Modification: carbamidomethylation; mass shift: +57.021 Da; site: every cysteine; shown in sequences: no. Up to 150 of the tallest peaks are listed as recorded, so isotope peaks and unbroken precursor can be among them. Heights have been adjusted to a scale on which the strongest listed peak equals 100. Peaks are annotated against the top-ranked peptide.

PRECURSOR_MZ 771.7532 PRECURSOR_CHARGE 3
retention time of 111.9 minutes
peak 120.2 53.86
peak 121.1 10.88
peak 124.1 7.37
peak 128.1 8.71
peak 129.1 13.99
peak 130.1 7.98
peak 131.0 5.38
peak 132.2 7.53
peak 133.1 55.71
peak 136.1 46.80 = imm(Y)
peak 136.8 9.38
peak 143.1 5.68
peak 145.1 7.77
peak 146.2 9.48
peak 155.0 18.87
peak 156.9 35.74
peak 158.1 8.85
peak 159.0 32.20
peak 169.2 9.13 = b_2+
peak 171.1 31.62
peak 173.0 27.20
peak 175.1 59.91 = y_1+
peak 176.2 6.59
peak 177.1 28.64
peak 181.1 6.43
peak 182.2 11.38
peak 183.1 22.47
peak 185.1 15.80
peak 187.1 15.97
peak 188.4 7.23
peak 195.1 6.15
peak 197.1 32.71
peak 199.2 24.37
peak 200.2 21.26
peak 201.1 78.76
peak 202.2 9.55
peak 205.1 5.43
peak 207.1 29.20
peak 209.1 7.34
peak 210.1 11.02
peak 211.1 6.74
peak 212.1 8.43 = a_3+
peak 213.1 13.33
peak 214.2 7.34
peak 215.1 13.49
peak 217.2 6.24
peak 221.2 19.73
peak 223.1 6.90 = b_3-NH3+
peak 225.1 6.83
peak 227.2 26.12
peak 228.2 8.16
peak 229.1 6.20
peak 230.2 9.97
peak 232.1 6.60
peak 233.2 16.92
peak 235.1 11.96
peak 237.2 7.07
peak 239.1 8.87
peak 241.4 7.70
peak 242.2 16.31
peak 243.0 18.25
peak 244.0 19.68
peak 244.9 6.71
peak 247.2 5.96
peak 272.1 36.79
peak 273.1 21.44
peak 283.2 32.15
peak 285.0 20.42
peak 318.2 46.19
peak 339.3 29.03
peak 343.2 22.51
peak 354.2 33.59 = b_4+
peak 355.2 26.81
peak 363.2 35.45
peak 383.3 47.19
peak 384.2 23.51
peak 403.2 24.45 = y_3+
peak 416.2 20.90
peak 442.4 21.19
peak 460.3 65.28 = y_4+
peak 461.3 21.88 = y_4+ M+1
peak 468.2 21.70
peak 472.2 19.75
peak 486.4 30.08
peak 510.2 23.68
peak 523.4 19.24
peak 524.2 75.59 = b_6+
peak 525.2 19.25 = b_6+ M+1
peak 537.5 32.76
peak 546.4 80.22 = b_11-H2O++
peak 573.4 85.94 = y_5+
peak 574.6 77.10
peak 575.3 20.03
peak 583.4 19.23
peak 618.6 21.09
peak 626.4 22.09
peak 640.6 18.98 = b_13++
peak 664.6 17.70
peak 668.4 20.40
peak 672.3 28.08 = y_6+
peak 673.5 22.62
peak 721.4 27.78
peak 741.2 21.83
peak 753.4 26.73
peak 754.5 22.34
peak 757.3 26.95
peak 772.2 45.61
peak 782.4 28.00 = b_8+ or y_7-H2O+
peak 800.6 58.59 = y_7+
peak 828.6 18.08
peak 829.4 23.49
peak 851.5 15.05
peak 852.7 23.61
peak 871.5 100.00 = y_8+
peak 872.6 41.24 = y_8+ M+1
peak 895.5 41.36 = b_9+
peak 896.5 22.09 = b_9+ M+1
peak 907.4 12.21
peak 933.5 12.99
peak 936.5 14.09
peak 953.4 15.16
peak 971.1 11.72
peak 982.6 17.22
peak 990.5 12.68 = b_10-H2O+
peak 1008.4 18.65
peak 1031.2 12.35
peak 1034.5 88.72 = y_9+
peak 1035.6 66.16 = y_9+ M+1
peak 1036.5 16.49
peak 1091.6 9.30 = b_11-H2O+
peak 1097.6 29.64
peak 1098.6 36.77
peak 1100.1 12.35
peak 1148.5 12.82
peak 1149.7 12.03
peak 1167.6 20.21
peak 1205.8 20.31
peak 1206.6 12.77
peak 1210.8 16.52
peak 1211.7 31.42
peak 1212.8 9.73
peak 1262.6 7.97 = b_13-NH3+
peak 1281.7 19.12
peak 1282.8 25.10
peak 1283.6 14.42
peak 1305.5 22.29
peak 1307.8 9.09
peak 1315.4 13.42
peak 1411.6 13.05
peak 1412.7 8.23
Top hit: APANAVEELLTGIYAQVLGVER
Conf.: near certain
Precursor error: +0.1 ppm; Matched intensity: 30%; Backbone bonds with an ion: 12 of 21; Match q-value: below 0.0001; Order not fixed by the main ion series: A1-P2, A3-N4, A5-V6, E7-L9, L10-I13, V20-E21

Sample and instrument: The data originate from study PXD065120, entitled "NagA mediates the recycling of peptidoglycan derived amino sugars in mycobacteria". Sampled organism(s): Mycolicibacterium smegmatis. Sample details: material: whole cells; medium: Middlebrook 7H9; time: mid-exponential phase (OD600 0.8); genotype: wild type. Digestion of the proteins employed trypsin. Acquired on Orbitrap Fusion. The fragment scans are low resolution (about ±0.5 m/z).